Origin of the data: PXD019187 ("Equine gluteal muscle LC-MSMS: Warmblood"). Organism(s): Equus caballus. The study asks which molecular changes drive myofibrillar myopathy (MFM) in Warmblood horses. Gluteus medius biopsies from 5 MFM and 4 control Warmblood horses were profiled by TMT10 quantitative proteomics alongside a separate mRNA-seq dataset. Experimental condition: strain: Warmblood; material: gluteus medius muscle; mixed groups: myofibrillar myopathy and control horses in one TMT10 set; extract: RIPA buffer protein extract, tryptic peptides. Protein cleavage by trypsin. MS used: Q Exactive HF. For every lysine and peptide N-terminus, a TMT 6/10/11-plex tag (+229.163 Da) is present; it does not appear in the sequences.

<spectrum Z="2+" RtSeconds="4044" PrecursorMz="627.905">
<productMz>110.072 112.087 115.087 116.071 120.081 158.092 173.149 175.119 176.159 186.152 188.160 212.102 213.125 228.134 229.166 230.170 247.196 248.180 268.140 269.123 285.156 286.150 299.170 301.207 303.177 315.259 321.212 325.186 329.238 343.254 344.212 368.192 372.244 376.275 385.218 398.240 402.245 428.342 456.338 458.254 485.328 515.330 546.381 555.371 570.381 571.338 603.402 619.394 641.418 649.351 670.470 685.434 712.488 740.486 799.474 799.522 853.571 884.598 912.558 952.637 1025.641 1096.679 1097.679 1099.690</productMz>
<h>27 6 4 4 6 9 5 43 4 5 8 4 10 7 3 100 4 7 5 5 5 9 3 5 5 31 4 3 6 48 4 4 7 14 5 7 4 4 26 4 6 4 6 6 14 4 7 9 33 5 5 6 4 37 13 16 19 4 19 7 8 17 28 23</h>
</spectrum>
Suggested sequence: ILGNLVLAGR
Match probability: 0.80
Lower-ranked matches: ILGNLLVAGR (prob. 0.15)
Two adjacent residues could be the other way round.
Measured neutral mass: 1253.795 Da
Identified fragments (best match): 175.119 (y1), 303.177 (y3), 515.330 (y5), 799.474 (y8), 912.558 (y9), 343.254 (b1), 456.338 (b2), 740.486 (b5), 952.637 (b7), 158.092 (y1-NH3), 286.150 (y3-NH3), 315.259 (a1), 428.342 (a2), 712.488 (a5), 619.394 (p-NH3^2+), 285.156 (LGN internal), 398.240 (LGNL internal), 112.087 (immonium R-NH3), 230.170 (whole tag)